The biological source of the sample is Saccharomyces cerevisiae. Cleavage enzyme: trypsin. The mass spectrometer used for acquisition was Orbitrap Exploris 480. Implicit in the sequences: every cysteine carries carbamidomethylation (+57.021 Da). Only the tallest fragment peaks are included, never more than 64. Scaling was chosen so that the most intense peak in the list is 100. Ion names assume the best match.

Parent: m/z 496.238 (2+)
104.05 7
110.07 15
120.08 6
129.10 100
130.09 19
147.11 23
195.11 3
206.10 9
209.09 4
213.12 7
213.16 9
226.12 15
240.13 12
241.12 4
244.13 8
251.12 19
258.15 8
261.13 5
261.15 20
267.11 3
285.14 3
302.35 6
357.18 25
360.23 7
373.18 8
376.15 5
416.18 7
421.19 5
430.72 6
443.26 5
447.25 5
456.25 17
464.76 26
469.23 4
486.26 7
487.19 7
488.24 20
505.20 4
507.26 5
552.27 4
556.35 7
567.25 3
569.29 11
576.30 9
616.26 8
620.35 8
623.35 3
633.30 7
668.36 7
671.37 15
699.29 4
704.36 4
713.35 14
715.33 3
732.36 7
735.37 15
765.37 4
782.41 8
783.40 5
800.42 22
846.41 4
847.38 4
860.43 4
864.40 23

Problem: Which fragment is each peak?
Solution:
mz,ion
147.11,y1
447.25,y4
576.30,y5
713.35,y6
357.18,y6 2+
860.43,y7
430.72,y7 2+
416.18,b3
616.26,b5
129.10,y1-H2O
130.09,y1-NH3
258.15,y2-NH3
699.29,b6-H2O
251.12,a2
104.05,immonium M
110.07,immonium H
120.08,immonium F

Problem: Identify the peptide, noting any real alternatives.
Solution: MFHEATQK (99%)
Apparently also in the isolation window: KEDLM(+15.99)VNK, 2+, precursor 496.76. Ions: y2 261.15, y3 360.23, b3 373.18, b4 486.26, y4 507.26, y5 620.35, y6 735.37, b7 846.41